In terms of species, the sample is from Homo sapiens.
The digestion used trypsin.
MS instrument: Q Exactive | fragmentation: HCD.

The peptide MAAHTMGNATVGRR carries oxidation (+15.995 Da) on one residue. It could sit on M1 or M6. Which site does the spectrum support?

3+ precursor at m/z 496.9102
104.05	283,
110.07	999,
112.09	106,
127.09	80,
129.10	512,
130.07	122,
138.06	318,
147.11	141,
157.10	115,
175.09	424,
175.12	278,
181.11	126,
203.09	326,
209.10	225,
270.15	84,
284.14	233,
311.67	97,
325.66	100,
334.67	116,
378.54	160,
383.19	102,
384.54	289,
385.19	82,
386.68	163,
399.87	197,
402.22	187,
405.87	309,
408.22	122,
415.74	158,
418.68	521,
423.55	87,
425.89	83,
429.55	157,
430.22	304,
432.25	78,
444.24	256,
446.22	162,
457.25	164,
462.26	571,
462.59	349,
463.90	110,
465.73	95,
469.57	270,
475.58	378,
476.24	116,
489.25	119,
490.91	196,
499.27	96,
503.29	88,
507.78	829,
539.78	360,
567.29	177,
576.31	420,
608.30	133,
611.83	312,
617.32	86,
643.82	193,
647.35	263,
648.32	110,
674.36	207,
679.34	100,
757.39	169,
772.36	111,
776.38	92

The modification resides on M6; written in full, MAAHTM(ox)GNATVGRR. Judged by b2 at 203.09, y10 2+ at 539.78 and y12 2+ at 643.82, the fit is to M6 and not to M1.

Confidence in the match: near certain, 99%
Peak assignments:
mz,ion
104.05,imm(M)
110.07,imm(H)
112.09,imm(R-NH3)
175.09,a2
175.12,y1
203.09,b2
405.87,y11 3+
415.74,y8 2+
429.55,y12 3+
457.25,y9-CH4SO 2+
475.58,parent-CH4SO 3+
489.25,y9 2+
490.91,parent-H2O 3+
507.78,y10-CH4SO 2+
539.78,y10 2+
576.31,y11-CH4SO 2+
608.30,y11 2+
611.83,y12-CH4SO 2+
643.82,y12 2+
647.35,y13-CH4SO 2+
679.34,y13 2+